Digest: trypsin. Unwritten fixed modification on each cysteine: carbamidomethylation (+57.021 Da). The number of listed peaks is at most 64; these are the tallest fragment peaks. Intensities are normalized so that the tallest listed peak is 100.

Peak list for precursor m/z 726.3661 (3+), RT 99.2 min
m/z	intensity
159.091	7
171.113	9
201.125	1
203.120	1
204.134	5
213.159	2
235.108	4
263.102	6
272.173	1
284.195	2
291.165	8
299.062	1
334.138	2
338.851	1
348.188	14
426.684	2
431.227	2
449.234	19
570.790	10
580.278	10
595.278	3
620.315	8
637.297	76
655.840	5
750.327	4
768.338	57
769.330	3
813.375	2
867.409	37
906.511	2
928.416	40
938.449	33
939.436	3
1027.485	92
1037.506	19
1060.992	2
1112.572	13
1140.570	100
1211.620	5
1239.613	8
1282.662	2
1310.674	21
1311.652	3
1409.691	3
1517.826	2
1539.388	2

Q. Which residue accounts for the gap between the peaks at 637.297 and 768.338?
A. The gap comes to 131.041. The residue that fits is methionine (M), residue mass 131.040.

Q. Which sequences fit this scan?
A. DFAPRPEDVIVAVMGMTGSGK 99%

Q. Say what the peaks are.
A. int. VA (171.113); y2 (204.134); int. VI (213.159); a2 (235.108); b2 (263.102); int. IVA (284.195); y3 (291.165); b3 (334.138); y4 (348.188); y5-H2O (431.227); y5 (449.234); b10++ (570.790); y6 (580.278); b11++ (620.315); y7 (637.297); b12++ (655.840); y8-H2O (750.327); y8 (768.338); b7 (813.375); y9 (867.409); b8 (928.416); y10 (938.449); b9 (1027.485); y11 (1037.506); a10 (1112.572); b10 (1140.570); b12 (1310.674)